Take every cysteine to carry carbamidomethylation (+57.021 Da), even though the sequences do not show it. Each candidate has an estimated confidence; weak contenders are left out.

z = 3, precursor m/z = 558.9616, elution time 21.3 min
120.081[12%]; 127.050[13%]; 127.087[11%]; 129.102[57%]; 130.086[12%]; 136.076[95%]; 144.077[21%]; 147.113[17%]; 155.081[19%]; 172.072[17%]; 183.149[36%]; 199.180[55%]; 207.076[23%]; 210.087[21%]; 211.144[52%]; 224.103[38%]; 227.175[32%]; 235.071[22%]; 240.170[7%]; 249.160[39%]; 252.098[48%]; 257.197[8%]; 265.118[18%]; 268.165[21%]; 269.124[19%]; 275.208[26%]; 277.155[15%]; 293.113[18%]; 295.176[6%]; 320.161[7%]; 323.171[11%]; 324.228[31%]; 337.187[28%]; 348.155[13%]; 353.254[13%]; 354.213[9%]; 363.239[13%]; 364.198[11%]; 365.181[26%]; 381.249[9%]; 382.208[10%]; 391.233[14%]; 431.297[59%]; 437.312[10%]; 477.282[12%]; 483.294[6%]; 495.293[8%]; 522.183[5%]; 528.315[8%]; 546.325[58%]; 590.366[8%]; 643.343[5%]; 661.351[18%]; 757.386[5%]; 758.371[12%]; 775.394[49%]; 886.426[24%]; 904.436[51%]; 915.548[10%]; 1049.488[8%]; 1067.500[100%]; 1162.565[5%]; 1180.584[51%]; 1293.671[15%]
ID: NGPLIIYENDN[+0.9840]GVKK
Estimated confidence: very high, 99%
Mods: deamidation on N11 | Elemental formula: C74H119N19O25 | Calculated mass: 1673.8625 Da | Explained intensity: 82% | From protein: Large ribosomal subunit protein uL4 (PF3D7_0507100, Q8I431) | Protein's organism: Plasmodium falciparum | Measured neutral mass: 1673.863 Da | Stretches of unproven order: N1-G2, G12-V13
Ion assignments: internal GP-CO at 127.087 | y1-H2O at 129.102 | y1-NH3 at 130.086 | imm(Y) at 136.076 | a2 at 144.077 | y1 at 147.113 | internal GP at 155.081 | b2 at 172.072 | internal PL-CO at 183.149 | internal LI-CO at 199.180 | internal PL at 211.144 | internal LI at 227.175 | internal IY-CO at 249.160 | b3-NH3 at 252.098 | y2-H2O at 257.197 | internal YE-CO at 265.118 | internal GPL at 268.165 | b3 at 269.124 | y2 at 275.208 | internal IY at 277.155 | internal YE at 293.113 | internal PLI at 324.228 | a4 at 354.213 | b4-H2O at 364.198 | b4-NH3 at 365.181 | internal GPLI at 381.249 | b4 at 382.208 | y4 at 431.297 | internal PLII at 437.312 | b5-H2O at 477.282 | b5 at 495.293 | internal YEND at 522.183 | y5 at 546.325 | b6-H2O at 590.366 | y6-H2O at 643.343 | y6 at 661.351 | y7-H2O at 757.386 | y7-NH3 at 758.371 | y7 at 775.394 | y8-H2O at 886.426 | y8 at 904.436 | y9-H2O at 1049.488 | y9 at 1067.500 | y10-H2O at 1162.565 | y10 at 1180.584 | y11 at 1293.671

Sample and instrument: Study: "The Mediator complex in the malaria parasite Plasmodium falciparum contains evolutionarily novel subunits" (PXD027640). Taxon: Plasmodium falciparum 3D7. Recorded for this sample: strain: 3D7; genotype: PfMed31 HA-tagged; treatment: bait: PfMed31-HA. The digesting enzyme was trypsin. The instrument in this experiment was Q Exactive.